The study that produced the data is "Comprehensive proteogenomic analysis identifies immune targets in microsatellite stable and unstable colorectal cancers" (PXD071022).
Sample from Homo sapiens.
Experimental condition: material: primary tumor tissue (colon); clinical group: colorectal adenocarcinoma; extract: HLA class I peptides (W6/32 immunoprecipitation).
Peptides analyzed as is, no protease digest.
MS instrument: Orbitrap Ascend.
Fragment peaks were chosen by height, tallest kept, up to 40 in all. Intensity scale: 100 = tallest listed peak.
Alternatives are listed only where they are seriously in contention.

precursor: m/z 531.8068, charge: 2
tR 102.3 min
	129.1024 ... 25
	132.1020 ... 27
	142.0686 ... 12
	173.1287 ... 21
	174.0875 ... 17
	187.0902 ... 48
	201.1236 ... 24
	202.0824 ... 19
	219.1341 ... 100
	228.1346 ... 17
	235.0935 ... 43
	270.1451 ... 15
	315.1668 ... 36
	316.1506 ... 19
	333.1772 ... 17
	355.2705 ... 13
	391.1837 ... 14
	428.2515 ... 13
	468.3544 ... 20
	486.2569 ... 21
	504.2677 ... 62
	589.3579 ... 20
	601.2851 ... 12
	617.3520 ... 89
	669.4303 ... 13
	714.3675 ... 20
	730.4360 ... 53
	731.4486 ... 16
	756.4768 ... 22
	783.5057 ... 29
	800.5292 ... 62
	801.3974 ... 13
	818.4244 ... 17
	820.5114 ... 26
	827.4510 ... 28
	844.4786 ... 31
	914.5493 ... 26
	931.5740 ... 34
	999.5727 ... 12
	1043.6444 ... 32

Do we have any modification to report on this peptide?
No modifications to list.

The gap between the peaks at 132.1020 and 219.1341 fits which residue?
The two peaks differ by 87.0321; this matches serine (S), residue mass 87.0320.

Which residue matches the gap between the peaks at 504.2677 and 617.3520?
For a gap of 113.0843, the match is leucine or isoleucine (L/I), with residue mass 113.0841.

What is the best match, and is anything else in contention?
MMKLIINSL (confidence 0.99)

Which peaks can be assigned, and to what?
| m/z | ion |
|---|---|
| 132.1020 | y1 |
| 174.0875 | int NS-CO |
| 201.1236 | y2-H2O |
| 202.0824 | int NS |
| 219.1341 | y2 |
| 228.1346 | int IN |
| 235.0935 | a2 |
| 315.1668 | y3-H2O |
| 316.1506 | y3-NH3 |
| 333.1772 | y3 |
| 355.2705 | int KLI |
| 391.1837 | b3 |
| 428.2515 | y4-H2O |
| 468.3544 | int KLII |
| 486.2569 | b4-H2O |
| 504.2677 | b4 |
| 589.3579 | a5 |
| 617.3520 | b5 |
| 730.4360 | b6 |
| 783.5057 | y7-NH3 |
| 800.5292 | y7 |
| 827.4510 | b7-NH3 |
| 844.4786 | b7 |
| 931.5740 | y8 |